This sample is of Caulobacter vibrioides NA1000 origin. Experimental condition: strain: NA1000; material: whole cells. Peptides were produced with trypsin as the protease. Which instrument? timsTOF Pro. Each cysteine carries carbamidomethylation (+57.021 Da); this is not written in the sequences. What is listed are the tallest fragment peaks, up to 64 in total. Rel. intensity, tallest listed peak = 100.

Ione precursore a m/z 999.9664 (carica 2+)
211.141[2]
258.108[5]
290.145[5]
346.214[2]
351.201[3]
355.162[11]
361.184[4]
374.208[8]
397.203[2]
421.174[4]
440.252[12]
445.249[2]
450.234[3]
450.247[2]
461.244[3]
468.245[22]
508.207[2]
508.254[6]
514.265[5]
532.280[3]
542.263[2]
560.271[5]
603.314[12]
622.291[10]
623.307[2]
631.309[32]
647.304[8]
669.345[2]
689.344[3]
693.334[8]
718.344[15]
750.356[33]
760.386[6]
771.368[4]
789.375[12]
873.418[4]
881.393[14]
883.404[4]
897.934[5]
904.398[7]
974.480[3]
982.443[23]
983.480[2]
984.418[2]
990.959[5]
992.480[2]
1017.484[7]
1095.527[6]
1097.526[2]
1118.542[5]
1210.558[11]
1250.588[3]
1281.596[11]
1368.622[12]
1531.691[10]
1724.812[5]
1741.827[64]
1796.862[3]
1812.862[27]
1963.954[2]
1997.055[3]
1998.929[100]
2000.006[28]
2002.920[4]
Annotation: 290.145 y2 +DR | 361.184 y3 +A | 508.254 y4 +F | 622.291 y5 +N | 693.334 y6 +A | 750.356 y7 +G | 881.393 y8 +M | 982.443 y9 +T | 1095.527 y10 +L | 1210.558 y11 +D | 1281.596 y12 +A | 1368.622 y13 +S | 1531.691 y14 +Y | 1741.827 y16 +PI | 1812.862 y17 +A | 258.108 b3 +GEA | 355.162 b4 +P | 468.245 b5 +I | 631.309 b6 +Y | 718.344 b7 +S | 789.375 b8 +A | 904.398 b9 +D | 1017.484 b10 +L | 1118.542 b11 +T | 1724.812 y16-NH3 | 897.934 y17-H2O²⁺ | 450.234 b5-H2O | 771.368 b8-H2O | 440.252 a5 | 603.314 a6 | 990.959 prec-H2O²⁺ | 1998.929 prec | 374.208 internal PIY | 461.244 internal PIYS | 532.280 internal PIYSA | 647.304 internal PIYSAD
Ranking:
  GEAPIYSADLTMGANFADR (prob. 0.99)
Chemical formula: C86H131N23O30S
Calculated mass: 1997.9153 Da
Intensity explained: 83%
Backbone bonds with an ion: 16 of 18
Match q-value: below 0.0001
Protein match: TonB-dependent receptor (CCNA_02910, A0A0H3CBS1)
Protein's organism: Caulobacter vibrioides
Measured neutral mass: 1997.918 Da